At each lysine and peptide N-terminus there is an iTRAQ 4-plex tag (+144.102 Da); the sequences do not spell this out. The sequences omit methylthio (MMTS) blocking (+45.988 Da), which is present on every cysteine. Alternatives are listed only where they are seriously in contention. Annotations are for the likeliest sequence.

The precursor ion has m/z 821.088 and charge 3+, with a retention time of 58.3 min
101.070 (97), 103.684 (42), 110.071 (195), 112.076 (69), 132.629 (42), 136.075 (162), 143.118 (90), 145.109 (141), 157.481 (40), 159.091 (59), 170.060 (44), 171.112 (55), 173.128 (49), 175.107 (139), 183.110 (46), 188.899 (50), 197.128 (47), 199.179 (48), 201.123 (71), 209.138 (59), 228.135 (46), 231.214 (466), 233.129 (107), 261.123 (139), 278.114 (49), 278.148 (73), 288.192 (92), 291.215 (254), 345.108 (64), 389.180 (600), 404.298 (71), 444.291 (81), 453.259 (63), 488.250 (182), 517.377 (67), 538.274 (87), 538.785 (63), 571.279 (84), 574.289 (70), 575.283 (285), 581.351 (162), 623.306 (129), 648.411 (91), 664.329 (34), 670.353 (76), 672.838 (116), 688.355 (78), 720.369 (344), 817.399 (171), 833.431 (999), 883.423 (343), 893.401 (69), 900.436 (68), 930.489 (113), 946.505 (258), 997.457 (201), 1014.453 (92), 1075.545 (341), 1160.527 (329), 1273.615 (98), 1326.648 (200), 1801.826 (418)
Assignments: 720.369 = y5, 883.423 = y6, 997.457 = y7, 1160.527 = y8, 1273.615 = y9, 453.259 = b3, 833.431 = b7, 946.505 = b8, 1075.545 = b9, 574.289 = GKED internal, 575.283 = PPPPEG internal, 101.070 = imm Q, 136.075 = imm Y, 145.109 = cleaved tag
Top candidate: NPPPPEGIEIIYNYGKEDQ
P(correct): 99%
Competing matches: none close
Matched intensity: 40%; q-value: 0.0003; Protein: NADH dehydrogenase [ubiquinone] 1 beta subcomplex subunit 9 (LOC123166843, A0A1D6CQ74)

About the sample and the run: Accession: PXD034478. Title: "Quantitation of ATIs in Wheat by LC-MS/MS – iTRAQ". Species in the dataset: Triticum aestivum and Triticum turgidum subsp. durum. Sample details: material: wholemeal flour (grain); extract: total extractable protein (50% 1-propanol, Tris-HCl, DTT), tryptic peptides; itraq mix: control cultivar (114, 116) and ATI-silenced line (115, 117). Proteolysis was carried out with trypsin. The experiment used Q Exactive HF as its mass spectrometer.